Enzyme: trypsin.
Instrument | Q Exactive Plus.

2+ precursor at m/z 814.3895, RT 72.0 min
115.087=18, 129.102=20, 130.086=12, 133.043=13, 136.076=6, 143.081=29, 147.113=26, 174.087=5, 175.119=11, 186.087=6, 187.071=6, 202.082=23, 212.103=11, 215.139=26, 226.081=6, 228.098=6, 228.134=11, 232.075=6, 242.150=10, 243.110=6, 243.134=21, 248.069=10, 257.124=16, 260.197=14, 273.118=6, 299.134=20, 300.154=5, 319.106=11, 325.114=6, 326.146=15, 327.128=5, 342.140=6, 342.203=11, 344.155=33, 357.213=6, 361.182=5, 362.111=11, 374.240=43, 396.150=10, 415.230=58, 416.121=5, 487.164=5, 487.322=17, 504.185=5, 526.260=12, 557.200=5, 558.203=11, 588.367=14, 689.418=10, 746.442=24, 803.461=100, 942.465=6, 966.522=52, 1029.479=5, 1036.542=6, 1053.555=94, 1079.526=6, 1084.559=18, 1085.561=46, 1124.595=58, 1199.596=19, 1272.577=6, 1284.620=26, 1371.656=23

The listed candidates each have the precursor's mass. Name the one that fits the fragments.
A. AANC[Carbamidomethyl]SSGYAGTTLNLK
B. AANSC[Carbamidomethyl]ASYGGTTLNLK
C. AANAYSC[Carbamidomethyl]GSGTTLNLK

Final answer: B, AANSC[Carbamidomethyl]ASYGGTTLNLK.

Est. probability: 99%
Fragment annotation: 115.087 a2; 129.102 y1-H2O; 130.086 y1-NH3; 133.043 immonium C(cam); 136.076 immonium Y; 143.081 b2; 147.113 y1; 174.087 int. NS-CO; 186.087 int. AN; 202.082 int. NS; 215.139 int. TL; 228.134 int. LN; 232.075 int. C[Carbamidomethyl]A; 248.069 int. SC[Carbamidomethyl]; 257.124 b3; 260.197 y2; 273.118 int. ANS; 319.106 int. SC[Carbamidomethyl]A; 326.146 b4-H2O; 327.128 b4-NH3; 344.155 b4; 357.213 y3-NH3; 362.111 int. NSC[Carbamidomethyl]; 374.240 y3; 487.164 b5-NH3; 487.322 y4; 504.185 b5; 588.367 y5; 689.418 y6; 746.442 y7; 803.461 y8; 966.522 y9; 1053.555 y10; 1124.595 y11; 1284.620 y12; 1371.656 y13